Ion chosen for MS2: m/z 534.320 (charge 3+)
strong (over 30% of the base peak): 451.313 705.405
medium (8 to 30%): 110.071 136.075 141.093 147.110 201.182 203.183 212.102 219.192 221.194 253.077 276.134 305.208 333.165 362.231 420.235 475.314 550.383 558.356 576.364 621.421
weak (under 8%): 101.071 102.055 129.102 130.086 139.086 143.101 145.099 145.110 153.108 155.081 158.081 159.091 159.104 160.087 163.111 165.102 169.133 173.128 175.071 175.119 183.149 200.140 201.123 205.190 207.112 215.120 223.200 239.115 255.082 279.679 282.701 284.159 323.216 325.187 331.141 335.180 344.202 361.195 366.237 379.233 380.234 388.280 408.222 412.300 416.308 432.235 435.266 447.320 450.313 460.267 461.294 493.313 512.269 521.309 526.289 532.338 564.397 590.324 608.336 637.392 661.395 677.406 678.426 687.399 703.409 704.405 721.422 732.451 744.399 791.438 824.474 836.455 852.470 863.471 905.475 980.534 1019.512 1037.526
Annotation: 451.313 is y1, 550.383 is y2, 621.421 is y3, 362.231 is b1, 475.314 is b2, 576.364 is b3, 705.405 is b4, 852.470 is b5, 980.534 is b6, 732.451 is y4-17, 558.356 is b3-18, 687.399 is b4-18, 447.320 is a2, 677.406 is a4, 824.474 is a5, 101.071 is immonium Q, 102.055 is immonium E, 305.208 is intact tag
Best match: [iTRAQ8plex]-GLTEFQAVK[iTRAQ8plex], 0.99
PTMs: an iTRAQ 8-plex tag on the N-terminus and an iTRAQ 8-plex tag on K9; Intensity explained: 39%; Backbone bonds with an ion: 8 of 8; Precursor neutral mass: 1599.938 Da; Residues the ladder does not order: none

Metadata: The sample under study is from Penaeus vannamei. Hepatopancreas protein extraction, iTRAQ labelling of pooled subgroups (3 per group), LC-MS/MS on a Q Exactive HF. Conditions of this sample: material: hepatopancreas; treatment: white spot syndrome virus infection; time: 12 h post infection. The peptides come from proteins digested with trypsin. Instrument = Q Exactive HF.